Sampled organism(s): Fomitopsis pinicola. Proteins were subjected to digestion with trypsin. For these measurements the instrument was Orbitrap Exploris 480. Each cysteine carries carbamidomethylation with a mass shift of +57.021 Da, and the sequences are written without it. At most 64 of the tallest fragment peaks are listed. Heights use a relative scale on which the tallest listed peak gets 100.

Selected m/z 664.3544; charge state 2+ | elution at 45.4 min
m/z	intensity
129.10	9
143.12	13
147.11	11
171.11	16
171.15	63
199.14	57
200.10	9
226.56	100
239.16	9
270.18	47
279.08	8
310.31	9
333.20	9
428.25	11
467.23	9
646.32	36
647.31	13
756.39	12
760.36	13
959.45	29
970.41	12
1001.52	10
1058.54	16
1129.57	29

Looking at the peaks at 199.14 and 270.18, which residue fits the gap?
Delta = 71.04; match: alanine (A) (residue mass 71.04).

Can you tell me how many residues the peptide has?
Residue count: 12.

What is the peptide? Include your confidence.
1. VVAVAQNPTDWK, probability 99%

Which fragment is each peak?
147.11 (y1), 333.20 (y2), 646.32 (y5), 760.36 (y6), 959.45 (y8), 1058.54 (y9), 1129.57 (y10), 199.14 (b2), 270.18 (b3), 129.10 (y1-H2O), 171.15 (a2), 143.12 (int. VA-CO), 171.11 (int. VA), 200.10 (int. AQ)

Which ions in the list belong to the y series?
y1, y2, y5, y6, y8, y9 and y10.

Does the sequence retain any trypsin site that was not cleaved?
No site was missed.